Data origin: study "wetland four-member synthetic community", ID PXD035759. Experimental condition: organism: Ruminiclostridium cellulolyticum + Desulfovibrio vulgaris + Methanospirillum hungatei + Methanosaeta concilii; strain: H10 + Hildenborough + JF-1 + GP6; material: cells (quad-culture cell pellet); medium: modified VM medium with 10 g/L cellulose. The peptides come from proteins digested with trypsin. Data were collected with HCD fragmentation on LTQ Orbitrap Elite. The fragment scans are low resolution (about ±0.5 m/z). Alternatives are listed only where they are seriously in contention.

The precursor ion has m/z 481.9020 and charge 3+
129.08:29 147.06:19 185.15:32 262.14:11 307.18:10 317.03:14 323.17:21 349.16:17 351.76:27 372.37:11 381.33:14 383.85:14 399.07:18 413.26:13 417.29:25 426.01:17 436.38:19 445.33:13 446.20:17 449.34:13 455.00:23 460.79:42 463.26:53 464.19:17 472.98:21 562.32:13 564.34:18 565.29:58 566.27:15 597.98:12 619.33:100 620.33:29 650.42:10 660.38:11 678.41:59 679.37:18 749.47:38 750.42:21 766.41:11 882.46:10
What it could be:
* NAHIELM(ox)GVNSDK (prob. 99%)
Error: +1.2 ppm
Share of listed intensity explained: 59%
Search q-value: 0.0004
Precursor neutral mass: 1442.684 Da
Peak identities:
619.33  y6
678.41  b6
565.29  b5
463.26  y4
129.08  y1-H2O
620.33  y6+i
323.17  b3
147.06  y1
436.38  b4
679.37  b6+i
349.16  y3
464.19  y4+i
446.20  y4-NH3
566.27  b5+i
383.85  y7(2+)
562.32  y5
413.26  b7(2+)
766.41  y7
660.38  b6-H2O
262.14  y2
882.46  b8